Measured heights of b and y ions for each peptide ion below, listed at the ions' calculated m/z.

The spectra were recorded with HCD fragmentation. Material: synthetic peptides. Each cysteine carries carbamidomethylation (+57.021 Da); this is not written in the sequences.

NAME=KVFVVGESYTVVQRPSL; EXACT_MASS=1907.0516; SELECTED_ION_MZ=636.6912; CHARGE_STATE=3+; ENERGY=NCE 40
"mz","INTENSITY","Ion"
"132.102","9","y1"
"228.171","4","b2"
"316.187","18","y3"
"375.239","9","b3"
"472.288","20","y4"
"474.307","13","b4"
"573.376","14","b5"
"600.346","67","y5"
"630.397","4","b6"
"699.415","100","y6"
"759.440","9","b7"
"798.483","47","y7"
"846.472","12","b8"
"899.531","31","y8"
"1009.535","4","b9"
"1062.594","5","y9"
//

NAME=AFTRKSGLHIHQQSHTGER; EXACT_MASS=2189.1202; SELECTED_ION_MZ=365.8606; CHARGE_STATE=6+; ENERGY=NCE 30
"mz","INTENSITY","Ion"
"175.119","47","y1"
"181.095","4","y3++"
"231.619","5","y4++"
"300.148","7","y5++"
"304.162","7","y2"
"343.664","15","y6++"
"360.504","14","y9+++"
"361.183","98","y3"
"398.199","8","y10+++"
"443.885","7","y11+++"
"462.231","100","y4"
"499.780","6","b9++"
"540.253","35","y9++"
"596.794","7","y10++"
"599.290","15","y5"
"686.322","29","y6"
"814.380","15","y7"
"942.439","9","y8"
//

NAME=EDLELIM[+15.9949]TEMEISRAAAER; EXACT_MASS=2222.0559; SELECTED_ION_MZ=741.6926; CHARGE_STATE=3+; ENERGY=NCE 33
"mz","INTENSITY","Ion"
"175.119","23","y1"
"245.077","45","b2"
"358.161","29","b3"
"446.236","3","y4"
"487.203","17","b4"
"517.273","4","y5"
"567.290","8","y10++"
"600.288","12","b5"
"631.812","11","y11++"
"682.335","30","y12++"
"755.853","100","y13++"
"812.395","78","y14++"
"868.937","51","y15++"
"924.940","3","b16++"
"933.458","27","y16++"
"990.000","10","y17++"
//

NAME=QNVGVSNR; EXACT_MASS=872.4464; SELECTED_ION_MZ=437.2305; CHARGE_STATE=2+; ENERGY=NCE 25
"mz","INTENSITY","Ion"
"175.119","17","y1"
"243.109","16","b2"
"376.194","78","y3"
"475.262","25","y4"
"532.284","100","y5"
"631.352","37","y6"
//

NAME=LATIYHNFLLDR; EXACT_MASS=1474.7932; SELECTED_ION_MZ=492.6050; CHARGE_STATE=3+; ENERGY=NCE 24
"mz","INTENSITY","Ion"
"175.119","4","y1"
"185.128","20","b2"
"202.119","1","y3++"
"258.661","1","y4++"
"286.176","4","b3"
"290.146","2","y2"
"332.195","1","y5++"
"350.195","1","b6++"
"389.216","1","y6++"
"399.260","1","b4"
"403.230","8","y3"
"407.216","1","b7++"
"457.746","13","y7++"
"480.751","1","b8++"
"516.314","6","y4"
"539.277","33","y8++"
"595.819","14","y9++"
"646.343","100","y10++"
"651.348","2","b11++"
"663.382","5","y5"
"681.862","50","y11++"
"699.382","1","b6"
"777.425","8","y6"
"813.425","1","b7"
"914.484","5","y7"
"960.494","1","b8"
"1073.578","1","b9"
"1077.548","5","y8"
"1190.632","1","y9"
//

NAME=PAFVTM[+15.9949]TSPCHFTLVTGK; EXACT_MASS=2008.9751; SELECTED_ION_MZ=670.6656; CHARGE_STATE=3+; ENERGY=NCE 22
"mz","INTENSITY","Ion"
"147.113","6","y1"
"169.097","92","b2"
"204.134","11","y2"
"305.182","16","y3"
"316.166","46","b3"
"404.250","3","y4"
"415.234","31","b4"
"451.758","5","y8++"
"516.282","7","b5"
"517.334","2","y5"
"580.300","34","y10++"
"618.382","4","y6"
"623.273","10","b11++"
"623.816","14","y11++"
"663.317","5","b6"
"674.340","16","y12++"
"696.807","5","b12++"
"747.331","4","b13++"
"747.858","18","y13++"
"764.365","5","b7"
"765.451","7","y7"
"798.381","82","y14++"
"803.873","4","b14++"
"847.916","43","y15++"
"851.397","5","b8"
"853.407","4","b15++"
"902.509","3","y8"
"903.931","3","b16++"
"921.450","100","y16++"
"932.442","2","b17++"
"956.968","32","y17++"
"1159.593","8","y10"
"1246.625","1","y11"
//

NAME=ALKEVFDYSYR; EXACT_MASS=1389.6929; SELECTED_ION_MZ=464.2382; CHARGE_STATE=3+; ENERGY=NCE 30
"mz","INTENSITY","Ion"
"175.119","17","y1"
"185.128","9","b2"
"213.111","1","y3++"
"221.637","1","b4++"
"271.171","1","b5++"
"294.642","6","y4++"
"313.223","5","b3"
"338.182","27","y2"
"344.705","1","b6++"
"402.219","1","b7++"
"425.214","100","y3"
"425.690","1","y6++"
"442.266","19","b4"
"541.334","36","b5"
"588.278","78","y4"
"603.793","12","y9++"
"660.335","1","y10++"
"688.403","4","b6"
"703.305","63","y5"
"803.430","13","b7"
"850.373","9","y6"
"949.441","6","y7"
"966.493","1","b8"
"1078.484","6","y8"
//

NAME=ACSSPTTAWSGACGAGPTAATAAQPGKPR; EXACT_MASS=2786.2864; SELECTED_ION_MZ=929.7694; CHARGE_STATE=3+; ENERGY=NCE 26
"mz","INTENSITY","Ion"
"175.119","2","y1"
"232.075","74","b2"
"272.172","23","y2"
"319.107","14","b3"
"406.139","18","b4"
"457.288","3","y4"
"463.264","4","y9++"
"498.783","6","y10++"
"534.301","6","y11++"
"554.341","60","y5"
"604.240","5","b6"
"633.352","18","y13++"
"661.862","23","y14++"
"682.399","12","y6"
"697.381","3","y15++"
"705.287","9","b7"
"725.892","15","y16++"
"753.437","17","y7"
"776.324","20","b8"
"805.907","19","y17++"
"841.426","9","y18++"
"869.936","50","y19++"
"913.452","87","y20++"
"925.521","18","y9"
"962.404","15","b9"
"996.559","20","y10"
"1006.492","99","y21++"
"1042.010","36","y22++"
"1067.596","7","y11"
"1092.534","24","y23++"
"1143.058","10","y24++"
"1191.585","100","y25++"
"1235.101","19","y26++"
"1265.696","10","y13"
"1278.617","50","y27++"
"1322.718","12","y14"
"1450.776","3","y16"
"1465.583","4","b15"
//

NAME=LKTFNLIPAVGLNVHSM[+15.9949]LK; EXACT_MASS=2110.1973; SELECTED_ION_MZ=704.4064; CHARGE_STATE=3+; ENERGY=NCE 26
"mz","INTENSITY","Ion"
"147.113","10","y1"
"242.186","48","b2"
"260.197","4","y2"
"316.165","5","y5++"
"343.234","13","b3"
"422.721","13","y7++"
"479.263","4","y8++"
"494.264","18","y4"
"507.774","23","y9++"
"557.308","14","y10++"
"577.850","11","b11++"
"604.345","5","b5"
"631.323","31","y5"
"641.353","100","y12++"
"691.414","4","b13++"
"697.895","40","y13++"
"717.429","27","b6"
"730.392","14","y6"
"754.437","11","y14++"
"809.477","4","b15++"
"811.458","10","y15++"
"830.513","43","b7"
"844.435","27","y7"
"884.993","19","y16++"
"926.511","15","b17++"
"935.516","62","y17++"
"983.053","4","b18++"
"998.603","16","b9"
"1014.540","37","y9"
"1097.672","4","b10"
"1113.609","4","y10"
"1154.693","18","b11"
"1281.698","74","y12"
//

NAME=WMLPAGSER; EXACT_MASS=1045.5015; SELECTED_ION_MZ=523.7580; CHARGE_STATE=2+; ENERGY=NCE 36
"mz","INTENSITY","Ion"
"175.119","22","y1"
"308.656","6","y6++"
"318.127","28","b2"
"448.215","6","y4"
"519.252","6","y5"
"616.305","100","y6"
"729.389","34","y7"
"860.429","18","y8"
//